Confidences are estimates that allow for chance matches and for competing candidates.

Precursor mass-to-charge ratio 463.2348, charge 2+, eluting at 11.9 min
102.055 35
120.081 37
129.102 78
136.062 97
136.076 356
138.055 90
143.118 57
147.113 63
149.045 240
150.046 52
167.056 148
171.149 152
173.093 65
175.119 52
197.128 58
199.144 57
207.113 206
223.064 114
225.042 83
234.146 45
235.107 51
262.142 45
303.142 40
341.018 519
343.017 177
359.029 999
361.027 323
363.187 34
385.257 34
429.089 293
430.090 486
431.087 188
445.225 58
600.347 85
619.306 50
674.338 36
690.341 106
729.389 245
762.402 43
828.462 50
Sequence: YAQSLTDK
Reliability: moderate, 80%
Peak identities:
129.102,y1-H2O
136.076,Imm-Y
147.113,y1
207.113,a2
235.107,b2
262.142,y2
363.187,y3
674.338,y6-NH3
762.402,y7

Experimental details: Cleavage enzyme: trypsin. Measured on Orbitrap Exploris 240 (HCD).